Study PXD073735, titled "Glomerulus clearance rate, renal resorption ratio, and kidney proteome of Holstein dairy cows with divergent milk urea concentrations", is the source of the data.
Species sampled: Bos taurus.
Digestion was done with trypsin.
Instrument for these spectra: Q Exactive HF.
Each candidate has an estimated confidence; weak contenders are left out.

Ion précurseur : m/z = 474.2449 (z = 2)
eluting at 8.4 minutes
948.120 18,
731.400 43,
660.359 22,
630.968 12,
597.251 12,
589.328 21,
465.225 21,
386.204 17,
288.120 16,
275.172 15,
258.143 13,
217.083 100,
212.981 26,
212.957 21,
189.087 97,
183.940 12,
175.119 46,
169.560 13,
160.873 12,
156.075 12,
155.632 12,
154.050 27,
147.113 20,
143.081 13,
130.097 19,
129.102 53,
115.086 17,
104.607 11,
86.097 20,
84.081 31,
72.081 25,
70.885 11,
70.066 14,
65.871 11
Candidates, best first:
1. SEAASVQQK - confident, 98%
Modified residues: none
Calculated monoisotopic mass: 946.4720 Da
Bond coverage: 5 of 8
Organism: Bos taurus
Neutral mass: 946.475 Da
Labelled peaks: 217.08 [b2+] | 189.09 [a2+] | 129.10 [y1-H2O+] | 731.40 [y7+] | 84.08 [K-NH3 immonium] | 72.08 [V immonium] | 660.36 [y6+] | 589.33 [y5+] | 147.11 [y1+] | 386.20 [y3-NH3+] | 115.09 [internal AA-CO] | 288.12 [b3+] | 275.17 [y2+] | 143.08 [internal AA] | 258.14 [y2-NH3+]